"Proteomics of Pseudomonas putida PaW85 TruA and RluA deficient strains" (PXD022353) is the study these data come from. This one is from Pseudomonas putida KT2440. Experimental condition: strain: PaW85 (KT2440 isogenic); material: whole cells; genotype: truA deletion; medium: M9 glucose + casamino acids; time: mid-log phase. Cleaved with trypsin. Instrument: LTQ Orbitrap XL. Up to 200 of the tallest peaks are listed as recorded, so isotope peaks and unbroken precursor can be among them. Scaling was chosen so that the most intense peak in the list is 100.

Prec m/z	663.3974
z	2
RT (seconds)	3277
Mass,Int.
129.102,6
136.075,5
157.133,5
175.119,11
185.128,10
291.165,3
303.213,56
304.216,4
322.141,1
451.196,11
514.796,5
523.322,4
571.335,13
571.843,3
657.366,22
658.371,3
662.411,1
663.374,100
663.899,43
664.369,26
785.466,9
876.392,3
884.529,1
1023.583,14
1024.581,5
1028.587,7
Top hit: ALLGSVKPAADKR [99%]
Mods: none; Elemental formula: C58H104N18O17; Theoretical neutral mass: 1324.7827 Da; Error: -1.8 ppm; Matched intensity: 45%; Cleavages seen: 7 of 12; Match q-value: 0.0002; Order taken from the database: A1-L2, G4-S5, P8-D11
What each peak is: 303.213 is y2, 657.366 is y6, 1023.583 is b11, 571.335 is y11²⁺, 175.119 is y1, 185.128 is b2, 785.466 is y7, 1028.587 is y10, 157.133 is a2, 1024.581 is b11 M+1, 514.796 is y10²⁺, 304.216 is y2 M+1, 523.322 is b6-H2O, 658.371 is y6 M+1, 884.529 is y8